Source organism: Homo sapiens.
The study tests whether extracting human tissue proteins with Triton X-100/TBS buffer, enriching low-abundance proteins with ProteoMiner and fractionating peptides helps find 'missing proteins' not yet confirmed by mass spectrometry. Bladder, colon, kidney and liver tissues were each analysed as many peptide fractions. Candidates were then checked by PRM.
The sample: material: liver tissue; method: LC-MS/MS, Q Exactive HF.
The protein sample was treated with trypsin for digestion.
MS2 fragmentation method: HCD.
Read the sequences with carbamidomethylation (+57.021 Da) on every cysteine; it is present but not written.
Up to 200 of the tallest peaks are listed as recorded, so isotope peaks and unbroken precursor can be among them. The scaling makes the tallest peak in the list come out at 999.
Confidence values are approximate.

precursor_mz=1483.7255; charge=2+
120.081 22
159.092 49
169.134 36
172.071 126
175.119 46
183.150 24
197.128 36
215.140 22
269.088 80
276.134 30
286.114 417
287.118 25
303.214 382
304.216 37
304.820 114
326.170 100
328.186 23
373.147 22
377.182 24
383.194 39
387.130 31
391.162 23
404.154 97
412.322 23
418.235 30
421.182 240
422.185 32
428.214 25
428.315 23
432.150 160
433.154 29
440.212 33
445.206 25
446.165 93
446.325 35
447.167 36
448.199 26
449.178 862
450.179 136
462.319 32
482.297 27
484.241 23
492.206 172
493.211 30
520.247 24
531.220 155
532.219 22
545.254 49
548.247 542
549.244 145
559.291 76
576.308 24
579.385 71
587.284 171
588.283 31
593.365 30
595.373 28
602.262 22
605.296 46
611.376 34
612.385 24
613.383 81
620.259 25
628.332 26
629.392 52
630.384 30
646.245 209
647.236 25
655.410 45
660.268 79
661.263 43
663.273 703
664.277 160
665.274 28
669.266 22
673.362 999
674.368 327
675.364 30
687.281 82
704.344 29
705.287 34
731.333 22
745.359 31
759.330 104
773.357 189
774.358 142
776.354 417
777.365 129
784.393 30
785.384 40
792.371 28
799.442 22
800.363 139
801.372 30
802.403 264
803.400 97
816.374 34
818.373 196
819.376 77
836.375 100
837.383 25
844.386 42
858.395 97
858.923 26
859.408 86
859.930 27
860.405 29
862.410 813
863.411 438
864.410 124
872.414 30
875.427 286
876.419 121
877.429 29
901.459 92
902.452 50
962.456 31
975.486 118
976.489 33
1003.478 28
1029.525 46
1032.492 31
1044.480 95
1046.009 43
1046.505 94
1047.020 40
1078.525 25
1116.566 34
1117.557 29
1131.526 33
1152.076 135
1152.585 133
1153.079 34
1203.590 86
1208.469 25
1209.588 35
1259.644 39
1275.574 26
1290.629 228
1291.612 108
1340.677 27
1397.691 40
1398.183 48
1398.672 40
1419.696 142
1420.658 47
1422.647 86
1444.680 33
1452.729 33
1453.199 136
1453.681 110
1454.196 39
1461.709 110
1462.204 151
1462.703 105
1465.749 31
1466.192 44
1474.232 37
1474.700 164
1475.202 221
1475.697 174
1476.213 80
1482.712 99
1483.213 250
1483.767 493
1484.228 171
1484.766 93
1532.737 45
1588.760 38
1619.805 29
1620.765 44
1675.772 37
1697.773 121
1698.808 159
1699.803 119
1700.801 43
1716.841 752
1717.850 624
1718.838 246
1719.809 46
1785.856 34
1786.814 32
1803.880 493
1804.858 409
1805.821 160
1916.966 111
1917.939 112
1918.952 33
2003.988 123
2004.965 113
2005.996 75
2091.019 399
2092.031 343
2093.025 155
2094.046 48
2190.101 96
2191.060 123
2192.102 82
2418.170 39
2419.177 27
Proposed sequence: (carb)-QNYVDLVSSLSPSLESSSQVEPGTDRK isolated at M+1
Assignment confidence: very likely
Molecular formula: C124H201N35O49
Monoisotopic mass: 2964.4312 Da
Matched intensity: 58%
Bond coverage: 23 of 26
Source protein: Enoyl-CoA delta isomerase 2 (ECI2, O75521)
Organism: Homo sapiens
Observed mass: 2965.436 Da (M+1 peak)
Matched peaks: {"172.071": "b1", "269.088": "b2-NH3", "286.114": "b2", "287.118": "b2 13C", "303.214": "y2", "304.216": "y2 13C", "326.170": "VEP internal", "328.186": "VDL internal", "377.182": "NYV internal", "383.194": "VEPG internal", "418.235": "y3", "421.182": "a3", "422.185": "a3 13C", "432.150": "b3-NH3", "433.154": "b3-NH3 13C", "449.178": "b3", "450.179": "b3 13C", "492.206": "NYVD internal", "493.211": "NYVD internal 13C", "520.247": "a4", "531.220": "b4-NH3", "532.219": "b4-NH3 13C", "548.247": "b4", "559.291": "y5-NH3", "576.308": "y5", "646.245": "b5-NH3", "663.273": "b5", "664.277": "b5 13C", "673.362": "y6", "674.368": "y6 13C", "759.330": "b6-NH3", "776.354": "b6", "784.393": "y7-H2O", "785.384": "y7-NH3", "802.403": "y7", "803.400": "y7 13C", "858.395": "b7-NH3", "858.923": "y16++", "875.427": "b7", "901.459": "y8", "962.456": "b8", "1029.525": "y9", "1046.009": "y20++", "1046.505": "y20++ 13C", "1116.566": "y10", "1152.076": "y22++", "1152.585": "y22++ 13C", "1153.079": "y22++ 13C2", "1203.590": "y11", "1209.588": "y23++", "1290.629": "y12", "1340.677": "y25++", "1397.691": "y26++", "1398.183": "y26++ 13C", "1474.232": "precursor-H2O++", "1474.700": "precursor-NH3++", "1475.202": "precursor-NH3++ 13C", "1475.697": "precursor-NH3++ 13C2", "1483.213": "precursor++", "1532.737": "y14", "1619.805": "y15", "1698.808": "y16-H2O", "1699.803": "y16-H2O 13C", "1700.801": "y16-H2O 13C2", "1716.841": "y16", "1717.850": "y16 13C", "1785.856": "y17-H2O", "1803.880": "y17", "1916.966": "y18", "2003.988": "y19", "2091.019": "y20", "2092.031": "y20 13C", "2093.025": "y20 13C2", "2190.101": "y21", "2418.170": "y23", "2419.177": "y23 13C"}